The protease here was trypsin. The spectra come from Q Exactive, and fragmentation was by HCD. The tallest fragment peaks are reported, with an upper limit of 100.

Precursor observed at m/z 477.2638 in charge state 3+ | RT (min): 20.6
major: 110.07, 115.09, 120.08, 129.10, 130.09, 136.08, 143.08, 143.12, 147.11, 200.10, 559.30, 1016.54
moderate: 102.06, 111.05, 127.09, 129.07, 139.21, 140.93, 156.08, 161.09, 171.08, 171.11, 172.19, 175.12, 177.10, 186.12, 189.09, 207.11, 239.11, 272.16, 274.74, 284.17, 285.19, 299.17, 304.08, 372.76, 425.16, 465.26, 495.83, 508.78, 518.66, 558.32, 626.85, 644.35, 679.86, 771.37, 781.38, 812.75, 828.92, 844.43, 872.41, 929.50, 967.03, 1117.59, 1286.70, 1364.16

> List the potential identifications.
1. AAGLTSGSARPNTVK	99%

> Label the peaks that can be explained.
115.09 (a2) | 129.07 (int AG) | 129.10 (y1-18) | 130.09 (y1-17) | 143.08 (b2) | 143.12 (int GL-28) | 147.11 (y1) | 161.09 (int TS-28) | 171.08 (int TS-18) | 171.11 (int GL) | 189.09 (int TS) | 200.10 (b3) | 272.16 (int GLT) | 465.26 (y9^2+) | 508.78 (y10^2+) | 558.32 (y5) | 559.30 (y11^2+) | 644.35 (y13^2+) | 679.86 (y14^2+) | 929.50 (y9) | 1016.54 (y10) | 1117.59 (y11)